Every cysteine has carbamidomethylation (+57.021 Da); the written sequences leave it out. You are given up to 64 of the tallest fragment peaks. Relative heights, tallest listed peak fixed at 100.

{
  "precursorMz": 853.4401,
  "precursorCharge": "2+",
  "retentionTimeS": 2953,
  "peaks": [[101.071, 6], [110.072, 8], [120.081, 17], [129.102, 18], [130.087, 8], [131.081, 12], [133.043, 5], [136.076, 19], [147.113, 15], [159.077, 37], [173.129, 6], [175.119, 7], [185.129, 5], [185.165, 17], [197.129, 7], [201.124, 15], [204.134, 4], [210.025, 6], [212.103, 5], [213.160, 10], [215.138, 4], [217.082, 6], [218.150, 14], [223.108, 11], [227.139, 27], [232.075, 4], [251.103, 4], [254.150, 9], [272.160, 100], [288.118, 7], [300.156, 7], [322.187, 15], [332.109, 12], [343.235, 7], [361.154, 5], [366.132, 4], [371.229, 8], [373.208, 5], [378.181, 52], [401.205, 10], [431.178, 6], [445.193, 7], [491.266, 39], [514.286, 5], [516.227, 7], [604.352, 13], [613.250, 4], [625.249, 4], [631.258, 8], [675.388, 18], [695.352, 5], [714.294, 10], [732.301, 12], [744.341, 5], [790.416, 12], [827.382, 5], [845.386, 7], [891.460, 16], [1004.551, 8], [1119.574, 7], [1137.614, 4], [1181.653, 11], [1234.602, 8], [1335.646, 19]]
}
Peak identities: y1 +K = 147.113, y2 +A = 218.150, y3 +C = 378.181, y4 +I = 491.266, y5 +I = 604.352, y6 +A = 675.388, y7 +D = 790.416, y8 +T = 891.460, y9 +L = 1004.551, y10 +D = 1119.574, y11 +D = 1234.602, y12 +T = 1335.646, b2 +SA = 159.077, b3 +L = 272.160, b4 +V = 371.229, y1-H2O = 129.102, y1-NH3 = 130.087, y2-NH3 = 201.124, y3-NH3 = 361.154, b3-H2O = 254.150, a2 = 131.081, a4 = 343.235, internal-AL = 185.129, internal-LV-CO = 185.165, internal-LT-H2O = 197.129, internal-LV = 213.160, internal-LT = 215.138, internal-TD = 217.082, internal-CA = 232.075, internal-TDA = 288.118, internal-DAI = 300.156, internal-TDD = 332.109, internal-LTDA = 401.205, internal-VTDD = 431.178, internal-TDDL = 445.193, imm. C(cam) = 133.043
Match: SALVTDDLTDAIICAK
Conf.: 99%
Explained intensity: 70%
Cleavages seen: 14 of 15
Protein: Lysozyme-like protein 2 (LYZL2, Q7Z4W2)
Position in protein: 99-114
Organism: Homo sapiens
Precursor neutral mass: 1704.866 Da

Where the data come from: The biological source of the sample is Homo sapiens. Tandem mass spectra were obtained by HCD.